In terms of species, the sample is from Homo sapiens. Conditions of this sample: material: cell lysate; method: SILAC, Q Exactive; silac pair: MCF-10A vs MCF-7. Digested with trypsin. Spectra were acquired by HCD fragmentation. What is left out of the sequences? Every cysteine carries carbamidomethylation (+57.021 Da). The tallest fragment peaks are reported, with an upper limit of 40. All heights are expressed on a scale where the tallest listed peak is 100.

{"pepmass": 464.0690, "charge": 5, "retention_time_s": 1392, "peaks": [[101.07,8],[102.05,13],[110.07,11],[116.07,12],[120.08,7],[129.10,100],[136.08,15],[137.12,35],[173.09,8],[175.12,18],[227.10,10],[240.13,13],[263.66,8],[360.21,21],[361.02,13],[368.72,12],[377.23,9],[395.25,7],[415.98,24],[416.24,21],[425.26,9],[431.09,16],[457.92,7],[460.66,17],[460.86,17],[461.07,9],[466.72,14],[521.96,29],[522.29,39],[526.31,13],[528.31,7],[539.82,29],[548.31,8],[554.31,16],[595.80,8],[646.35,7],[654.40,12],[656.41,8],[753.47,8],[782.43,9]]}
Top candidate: KAKKEAPPMEKPEVVKTHLR 90%
Bonds covered: 8 of 19 | Species: Homo sapiens | Residues the ladder does not order: K1-A6, P8-K11, P12-V14, H18-L19
Explained peaks: {"E immonium": 102.05, "H immonium": 110.07, "y1": 175.12, "y4^2": 263.66, "y9^3": 360.21, "b7-NH3^2": 368.72, "b7^2": 377.23, "y3": 425.26, "precursor-NH3^5": 460.66, "precursor-NH3^5 iso1": 460.86, "precursor-NH3^5 iso2": 461.07, "b14^3": 521.96, "b14^3 iso1": 522.29, "y4": 526.31, "y9^2": 539.82, "y14^3": 554.31, "y5": 654.40, "b6": 656.41, "b7": 753.47, "b14^2": 782.43}